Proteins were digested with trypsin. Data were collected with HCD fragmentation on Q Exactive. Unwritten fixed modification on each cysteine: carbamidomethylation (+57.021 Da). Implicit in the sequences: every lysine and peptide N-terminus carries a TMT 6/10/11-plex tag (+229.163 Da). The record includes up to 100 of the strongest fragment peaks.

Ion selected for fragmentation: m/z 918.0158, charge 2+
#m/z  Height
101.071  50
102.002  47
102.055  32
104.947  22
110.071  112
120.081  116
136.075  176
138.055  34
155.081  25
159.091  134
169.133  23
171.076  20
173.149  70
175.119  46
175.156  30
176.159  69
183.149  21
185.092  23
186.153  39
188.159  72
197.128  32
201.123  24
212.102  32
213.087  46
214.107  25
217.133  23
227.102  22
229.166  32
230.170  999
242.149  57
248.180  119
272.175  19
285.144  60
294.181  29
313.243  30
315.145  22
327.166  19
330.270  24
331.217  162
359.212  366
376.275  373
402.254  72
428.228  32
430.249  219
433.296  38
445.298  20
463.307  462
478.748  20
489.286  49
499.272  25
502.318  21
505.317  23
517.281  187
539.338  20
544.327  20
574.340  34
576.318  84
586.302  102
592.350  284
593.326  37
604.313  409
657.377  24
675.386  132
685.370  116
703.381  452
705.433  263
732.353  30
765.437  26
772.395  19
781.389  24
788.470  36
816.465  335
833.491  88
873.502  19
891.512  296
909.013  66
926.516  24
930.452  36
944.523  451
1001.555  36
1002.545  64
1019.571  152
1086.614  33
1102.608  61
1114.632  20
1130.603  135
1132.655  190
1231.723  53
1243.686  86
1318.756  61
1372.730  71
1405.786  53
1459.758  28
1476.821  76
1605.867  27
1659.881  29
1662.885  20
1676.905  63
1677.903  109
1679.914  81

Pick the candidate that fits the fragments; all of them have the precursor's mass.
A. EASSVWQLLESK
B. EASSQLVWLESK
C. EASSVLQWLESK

It is C, EASSVLQWLESK. Count of matched b and y ions: 18 for A, 18 for B and 22 for C.

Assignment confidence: confident, 99%
Peak identities:
101.071 immonium Q
102.055 immonium E
159.091 immonium W
230.170 whole tag
242.149 int. LQ
315.145 int. QW
331.217 a1
359.212 b1
376.275 y1
402.254 a2
428.228 int. LQW
430.249 b2
445.298 y2-H2O
463.307 y2
489.286 a3
499.272 b3-H2O
517.281 b3
574.340 y3-H2O
576.318 a4
586.302 b4-H2O
592.350 y3
604.313 b4
675.386 a5
685.370 b5-H2O
703.381 b5
705.433 y4
788.470 a6
816.465 b6
873.502 y5-H2O
891.512 y5
909.013 parent-H2O(2+)
926.516 b7-H2O
944.523 b7
1001.555 y6-H2O
1002.545 y6-NH3
1019.571 y6
1102.608 a8
1130.603 b8
1132.655 y7
1231.723 y8
1243.686 b9
1318.756 y9
1372.730 b10
1405.786 y10
1459.758 b11
1476.821 y11